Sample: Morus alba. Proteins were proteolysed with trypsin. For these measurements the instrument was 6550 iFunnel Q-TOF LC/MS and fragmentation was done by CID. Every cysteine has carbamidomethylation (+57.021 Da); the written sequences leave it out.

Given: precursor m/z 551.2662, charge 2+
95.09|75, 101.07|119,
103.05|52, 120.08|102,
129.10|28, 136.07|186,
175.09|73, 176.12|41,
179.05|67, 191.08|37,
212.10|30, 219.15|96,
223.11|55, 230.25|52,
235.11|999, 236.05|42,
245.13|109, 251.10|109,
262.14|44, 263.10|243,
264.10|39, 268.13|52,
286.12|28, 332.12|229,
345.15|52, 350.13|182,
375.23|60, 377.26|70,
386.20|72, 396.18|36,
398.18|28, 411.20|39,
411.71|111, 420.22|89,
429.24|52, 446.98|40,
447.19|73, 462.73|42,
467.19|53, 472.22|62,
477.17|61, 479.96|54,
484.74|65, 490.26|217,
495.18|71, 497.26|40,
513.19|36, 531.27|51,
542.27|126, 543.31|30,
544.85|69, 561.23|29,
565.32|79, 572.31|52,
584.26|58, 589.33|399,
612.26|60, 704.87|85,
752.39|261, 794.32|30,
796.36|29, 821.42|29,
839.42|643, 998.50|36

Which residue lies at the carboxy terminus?
It is arginine (R).

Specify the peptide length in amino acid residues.
9 residues long.

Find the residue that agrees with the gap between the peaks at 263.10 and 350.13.
The gap equals 87.03 and corresponds to serine (S), which has a residue mass of 87.03.

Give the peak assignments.
375.23 (y3), 490.26 (y4), 589.33 (y5), 752.39 (y6), 839.42 (y7), 420.22 (y7(2+)), 263.10 (b2), 350.13 (b3), 513.19 (b4), 612.26 (b5), 245.13 (y2-17), 821.42 (y7-18), 411.71 (y7-17(2+)), 484.74 (y8-18(2+)), 332.12 (b3-18), 495.18 (b4-18), 235.11 (a2), 223.11 (SY-28 internal), 251.10 (SY internal), 136.07 (imm Y)

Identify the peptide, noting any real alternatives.
DFSYVDLSR (confidence 0.99)

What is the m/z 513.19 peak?
The peak at m/z 513.19 belongs to b4, i.e. the first 4 residues (DFSY), charge 1+.

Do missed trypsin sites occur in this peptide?
No missed cleavages.

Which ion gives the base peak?
m/z 235.11 represents a2, namely the first 2 residues (DF), charge 1+, minus CO.